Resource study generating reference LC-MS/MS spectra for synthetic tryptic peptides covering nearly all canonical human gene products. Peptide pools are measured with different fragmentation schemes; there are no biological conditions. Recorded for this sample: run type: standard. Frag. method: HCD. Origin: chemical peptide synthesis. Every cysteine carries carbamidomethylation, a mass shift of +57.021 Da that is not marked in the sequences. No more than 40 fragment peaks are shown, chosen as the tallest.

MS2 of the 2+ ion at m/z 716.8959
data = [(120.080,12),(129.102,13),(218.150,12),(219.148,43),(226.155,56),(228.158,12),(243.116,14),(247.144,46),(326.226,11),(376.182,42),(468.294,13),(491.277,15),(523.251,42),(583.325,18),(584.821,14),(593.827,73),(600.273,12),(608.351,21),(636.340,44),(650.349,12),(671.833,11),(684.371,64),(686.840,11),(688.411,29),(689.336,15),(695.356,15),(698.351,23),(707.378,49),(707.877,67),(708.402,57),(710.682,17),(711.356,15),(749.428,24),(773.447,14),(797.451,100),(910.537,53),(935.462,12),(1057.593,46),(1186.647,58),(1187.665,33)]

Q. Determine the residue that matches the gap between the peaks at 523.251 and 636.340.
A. The gap is 113.089, which matches leucine or isoleucine (L/I), residue mass 113.084.

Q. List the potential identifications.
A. FVEFILTDIHAK (very high)

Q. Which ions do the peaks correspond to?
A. 797.45 -> y7; 593.83 -> y10++; 684.37 -> y6; 1186.65 -> y10; 910.54 -> y8; 247.14 -> b2; 636.34 -> b5; 219.15 -> a2; 376.18 -> b3; 523.25 -> b4; 749.43 -> b6; 583.33 -> y5; 584.82 -> y10-H2O++; 468.29 -> y4; 129.10 -> y1-H2O; 218.15 -> y2; 120.08 -> imm F

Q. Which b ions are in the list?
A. b2, b3, b4, b5 and b6.

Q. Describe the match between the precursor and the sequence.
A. From the calculated m/z, 716.8954, an error of +0.7 ppm follows.

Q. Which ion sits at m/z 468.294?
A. The signal at m/z 468.294 corresponds to y4, namely the last 4 residues (IHAK), charge 1+.